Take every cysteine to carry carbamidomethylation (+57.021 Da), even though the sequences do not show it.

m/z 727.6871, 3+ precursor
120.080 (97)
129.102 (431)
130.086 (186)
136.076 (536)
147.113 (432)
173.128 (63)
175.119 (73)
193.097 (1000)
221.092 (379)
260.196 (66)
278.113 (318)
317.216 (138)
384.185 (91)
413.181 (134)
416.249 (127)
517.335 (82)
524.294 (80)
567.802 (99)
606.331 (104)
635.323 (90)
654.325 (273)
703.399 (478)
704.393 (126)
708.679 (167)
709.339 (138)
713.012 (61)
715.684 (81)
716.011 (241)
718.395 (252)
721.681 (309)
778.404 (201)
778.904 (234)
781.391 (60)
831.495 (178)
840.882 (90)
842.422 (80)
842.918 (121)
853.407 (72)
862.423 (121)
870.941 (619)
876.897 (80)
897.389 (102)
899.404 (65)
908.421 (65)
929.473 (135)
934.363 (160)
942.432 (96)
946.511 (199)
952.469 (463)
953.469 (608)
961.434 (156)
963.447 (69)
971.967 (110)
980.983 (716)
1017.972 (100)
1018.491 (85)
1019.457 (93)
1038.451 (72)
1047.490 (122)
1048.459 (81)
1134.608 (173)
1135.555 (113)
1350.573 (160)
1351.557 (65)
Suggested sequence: unidentified

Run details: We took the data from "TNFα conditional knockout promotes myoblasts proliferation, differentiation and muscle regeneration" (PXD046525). Sampled organism(s): Mus musculus. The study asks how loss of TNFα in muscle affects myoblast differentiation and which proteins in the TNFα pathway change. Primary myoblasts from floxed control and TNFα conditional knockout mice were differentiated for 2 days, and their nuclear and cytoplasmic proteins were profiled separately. Conditions of this sample: material: primary myoblasts; genotype: floxed control (Tnf flox); time: 2 days differentiation; extract: nuclear protein fraction. Proteolysis: trypsin. For these measurements the instrument was Orbitrap Exploris 480 and fragmentation was done by HCD.